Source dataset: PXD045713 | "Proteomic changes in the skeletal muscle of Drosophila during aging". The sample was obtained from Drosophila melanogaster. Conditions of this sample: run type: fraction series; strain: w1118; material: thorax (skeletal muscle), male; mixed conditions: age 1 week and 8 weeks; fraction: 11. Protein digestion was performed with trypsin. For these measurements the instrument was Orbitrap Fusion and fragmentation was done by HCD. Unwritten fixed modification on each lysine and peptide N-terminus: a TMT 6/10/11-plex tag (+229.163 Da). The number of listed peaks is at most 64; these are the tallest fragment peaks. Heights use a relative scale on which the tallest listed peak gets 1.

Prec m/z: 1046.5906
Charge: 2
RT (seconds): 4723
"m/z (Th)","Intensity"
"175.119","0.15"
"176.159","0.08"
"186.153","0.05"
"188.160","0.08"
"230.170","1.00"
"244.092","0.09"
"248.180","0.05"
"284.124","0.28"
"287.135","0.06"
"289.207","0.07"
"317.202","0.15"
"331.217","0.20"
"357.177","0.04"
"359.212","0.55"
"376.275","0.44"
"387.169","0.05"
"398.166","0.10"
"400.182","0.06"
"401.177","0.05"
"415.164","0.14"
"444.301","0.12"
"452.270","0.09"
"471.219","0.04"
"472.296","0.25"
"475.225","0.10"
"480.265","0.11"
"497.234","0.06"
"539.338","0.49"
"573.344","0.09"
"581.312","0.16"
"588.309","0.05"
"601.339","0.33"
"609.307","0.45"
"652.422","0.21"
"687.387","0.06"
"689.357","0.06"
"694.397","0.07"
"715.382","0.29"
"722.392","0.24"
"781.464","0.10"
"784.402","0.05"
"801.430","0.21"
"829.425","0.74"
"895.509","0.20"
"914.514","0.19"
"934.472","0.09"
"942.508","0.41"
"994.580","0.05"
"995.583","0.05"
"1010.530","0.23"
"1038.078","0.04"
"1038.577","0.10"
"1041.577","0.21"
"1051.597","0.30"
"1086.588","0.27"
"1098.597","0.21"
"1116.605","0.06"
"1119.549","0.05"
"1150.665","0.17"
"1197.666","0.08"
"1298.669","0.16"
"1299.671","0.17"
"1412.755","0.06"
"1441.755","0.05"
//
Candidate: ELENNIVGVNEIYK, secure
Elemental formula: C88[13C]8H156N20[15N]2O29 | Mass error: +2.3 ppm | Matched intensity: 65% | Bond coverage: 13 of 13 | Source protein: LD23667p (Syx7, Q7K0X9) | Species: Drosophila melanogaster
Identified fragments: 376.275 (y1); 539.338 (y2); 652.422 (y3); 781.464 (y4); 895.509 (y5); 994.580 (y6); 1051.597 (y7); 1150.665 (y8); 359.212 (b1); 472.296 (b2); 601.339 (b3); 715.382 (b4); 829.425 (b5); 942.508 (b6); 1041.577 (b7); 1098.597 (b8); 1197.666 (b9); 331.217 (a1); 444.301 (a2); 573.344 (a3); 687.387 (a4); 801.430 (a5); 914.514 (a6); 1038.078 (parent-17^2); 244.092 (int. EN); 357.177 (int. LEN); 400.182 (int. GVNE); 471.219 (int. LENN); 230.170 (cleaved tag); 995.583 (y6 M+1); 1038.577 (parent-17^2 M+1)